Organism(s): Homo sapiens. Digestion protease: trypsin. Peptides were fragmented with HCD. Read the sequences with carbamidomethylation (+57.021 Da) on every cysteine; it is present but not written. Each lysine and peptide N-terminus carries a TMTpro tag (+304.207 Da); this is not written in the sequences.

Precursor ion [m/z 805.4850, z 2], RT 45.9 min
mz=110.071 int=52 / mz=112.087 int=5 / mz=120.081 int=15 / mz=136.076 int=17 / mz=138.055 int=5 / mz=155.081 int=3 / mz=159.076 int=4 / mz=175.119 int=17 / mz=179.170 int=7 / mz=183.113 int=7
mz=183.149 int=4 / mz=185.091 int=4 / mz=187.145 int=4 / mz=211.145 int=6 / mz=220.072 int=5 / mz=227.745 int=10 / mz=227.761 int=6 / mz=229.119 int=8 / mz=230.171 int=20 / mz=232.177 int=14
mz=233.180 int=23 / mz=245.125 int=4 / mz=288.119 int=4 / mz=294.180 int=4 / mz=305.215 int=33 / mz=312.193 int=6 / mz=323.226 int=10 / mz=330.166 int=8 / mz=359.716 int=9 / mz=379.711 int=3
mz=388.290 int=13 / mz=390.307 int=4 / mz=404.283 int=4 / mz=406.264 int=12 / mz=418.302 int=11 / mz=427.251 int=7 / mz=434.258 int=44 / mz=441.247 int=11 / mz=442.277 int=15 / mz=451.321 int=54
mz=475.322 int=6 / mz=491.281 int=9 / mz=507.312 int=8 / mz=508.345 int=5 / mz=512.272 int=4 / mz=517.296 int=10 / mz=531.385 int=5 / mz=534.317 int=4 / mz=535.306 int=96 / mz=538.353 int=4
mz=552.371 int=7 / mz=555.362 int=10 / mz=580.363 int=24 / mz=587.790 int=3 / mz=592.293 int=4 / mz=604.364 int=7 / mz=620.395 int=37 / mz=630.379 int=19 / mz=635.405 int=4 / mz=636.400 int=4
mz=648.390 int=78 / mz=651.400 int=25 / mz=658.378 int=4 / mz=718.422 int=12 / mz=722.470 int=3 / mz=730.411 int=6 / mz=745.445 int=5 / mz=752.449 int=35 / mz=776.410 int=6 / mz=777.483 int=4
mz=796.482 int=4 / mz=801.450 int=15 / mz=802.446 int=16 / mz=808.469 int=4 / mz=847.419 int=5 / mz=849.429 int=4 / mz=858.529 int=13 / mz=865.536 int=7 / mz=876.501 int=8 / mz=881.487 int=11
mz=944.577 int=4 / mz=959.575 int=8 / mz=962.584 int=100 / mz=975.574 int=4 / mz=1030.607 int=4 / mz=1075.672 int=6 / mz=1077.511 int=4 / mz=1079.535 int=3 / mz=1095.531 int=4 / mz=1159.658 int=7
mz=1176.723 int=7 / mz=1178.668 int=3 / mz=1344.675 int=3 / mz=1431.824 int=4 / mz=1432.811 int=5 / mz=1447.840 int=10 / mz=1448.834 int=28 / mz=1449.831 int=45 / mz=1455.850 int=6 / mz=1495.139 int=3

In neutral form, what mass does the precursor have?
Taking the proton mass 1.00728 off the m/z and then multiplying by 2 gives 1608.955 Da.

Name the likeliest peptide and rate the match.
ETIPLTAEK
Confidence: 99%

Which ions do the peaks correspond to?
183.149 int(IP-CO)
211.145 int(IP)
294.180 int(TIP-H2O)
305.215 intact tag
312.193 int(TIP)
406.264 a1
434.258 b1
451.321 y1
507.312 a2
512.272 int(PLTAE)
517.296 b2-H2O
535.306 b2
580.363 y2
620.395 a3
630.379 b3-H2O
648.390 b3
651.400 y3
745.445 b4
752.449 y4
796.482 prec-H2O^2+
858.529 b5
865.536 y5
944.577 y6-H2O
959.575 b6
962.584 y6
1030.607 b7
1075.672 y7
1159.658 b8
1176.723 y8

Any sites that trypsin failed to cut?
Missed cleavages: none.

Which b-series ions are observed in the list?
b1, b2, b3, b4, b5, b6, b7 and b8.

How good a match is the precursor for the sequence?
The m/z calculates to 805.4865, so the error is -1.8 ppm.